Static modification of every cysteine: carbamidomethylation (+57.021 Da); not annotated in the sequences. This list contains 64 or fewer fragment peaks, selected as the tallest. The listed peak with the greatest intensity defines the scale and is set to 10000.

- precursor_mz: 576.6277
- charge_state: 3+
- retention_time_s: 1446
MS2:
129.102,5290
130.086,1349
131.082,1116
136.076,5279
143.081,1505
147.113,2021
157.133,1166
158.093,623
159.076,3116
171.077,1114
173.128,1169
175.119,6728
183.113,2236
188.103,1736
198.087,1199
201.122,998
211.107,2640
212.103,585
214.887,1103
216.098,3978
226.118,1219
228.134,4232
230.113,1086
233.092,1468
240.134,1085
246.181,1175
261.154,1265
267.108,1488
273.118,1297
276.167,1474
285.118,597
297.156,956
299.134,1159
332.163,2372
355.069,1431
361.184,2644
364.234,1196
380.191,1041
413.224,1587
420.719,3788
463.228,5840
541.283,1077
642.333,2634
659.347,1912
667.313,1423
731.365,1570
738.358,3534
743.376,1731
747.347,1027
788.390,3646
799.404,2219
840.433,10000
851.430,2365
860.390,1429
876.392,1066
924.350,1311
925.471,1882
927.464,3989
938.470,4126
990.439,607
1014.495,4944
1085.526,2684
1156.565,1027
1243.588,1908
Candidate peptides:
- LNTGVSAASSPTTQHTR	0.99
Mods: none
Elemental formula: C70H118N24O27
Precursor error: +0.8 ppm
Share of listed intensity explained: 38%
Backbone bonds with an ion: 13 of 16
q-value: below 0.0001
Neutral mass: 1726.861 Da
Peak assignments:
| m/z | ion |
|---|---|
| 158.093 | y1-NH3 |
| 175.119 | y1 |
| 211.107 | b2-NH3 |
| 212.103 | internal SAA-H2O |
| 228.134 | b2 |
| 230.113 | internal SAA |
| 273.118 | internal NTG |
| 276.167 | y2 |
| 413.224 | y3 |
| 420.719 | y7++ |
| 541.283 | y4 |
| 642.333 | y5 |
| 743.376 | y6 |
| 840.433 | y7 |
| 927.464 | y8 |
| 1014.495 | y9 |
| 1085.526 | y10 |
| 1156.565 | y11 |
| 1243.588 | y12 |

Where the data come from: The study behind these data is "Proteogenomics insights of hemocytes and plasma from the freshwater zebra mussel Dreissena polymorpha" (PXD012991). The sample material stems from Dreissena polymorpha. The proteins had been digested by trypsin. Instrument = Q Exactive.